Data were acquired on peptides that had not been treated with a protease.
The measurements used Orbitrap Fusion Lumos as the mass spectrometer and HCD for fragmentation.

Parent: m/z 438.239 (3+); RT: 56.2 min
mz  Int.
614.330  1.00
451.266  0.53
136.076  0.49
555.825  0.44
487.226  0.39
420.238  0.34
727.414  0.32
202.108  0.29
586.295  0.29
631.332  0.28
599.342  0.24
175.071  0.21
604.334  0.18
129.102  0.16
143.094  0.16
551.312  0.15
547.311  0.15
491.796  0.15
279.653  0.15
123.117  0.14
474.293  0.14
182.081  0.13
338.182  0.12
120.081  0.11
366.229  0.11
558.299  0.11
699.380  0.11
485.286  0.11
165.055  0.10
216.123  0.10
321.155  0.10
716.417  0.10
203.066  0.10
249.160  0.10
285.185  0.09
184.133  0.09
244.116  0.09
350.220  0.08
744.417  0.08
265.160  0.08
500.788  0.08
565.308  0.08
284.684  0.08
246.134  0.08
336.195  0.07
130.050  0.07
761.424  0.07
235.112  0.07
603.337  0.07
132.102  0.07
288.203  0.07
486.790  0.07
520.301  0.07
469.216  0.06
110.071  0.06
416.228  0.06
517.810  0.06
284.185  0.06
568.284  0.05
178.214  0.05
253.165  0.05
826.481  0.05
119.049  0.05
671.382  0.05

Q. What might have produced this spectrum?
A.
1) DSQRVLYIRY (0.99)

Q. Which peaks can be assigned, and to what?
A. 136.08 (imm Y) | 175.07 (a(2)) | 182.08 (y(1)) | 203.07 (b(2)) | 235.11 (b(4)-18^2+) | 244.12 (b(4)^2+) | 321.16 (y(2)-17) | 338.18 (y(2)) | 451.27 (y(3)) | 469.22 (b(4)-18) | 487.23 (b(4)) | 491.80 (y(7)^2+) | 547.31 (y(8)-17^2+) | 555.83 (y(8)^2+) | 558.30 (a(5)) | 568.28 (b(5)-18) | 586.30 (b(5)) | 599.34 (y(9)^2+) | 614.33 (y(4)) | 671.38 (a(6)) | 699.38 (b(6)) | 727.41 (y(5)) | 826.48 (y(6))

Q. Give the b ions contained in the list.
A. b2, b4, b5 and b6.

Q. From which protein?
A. Trafficking protein particle complex subunit 9 (TRAPPC9, Q96Q05), residues 48 to 57.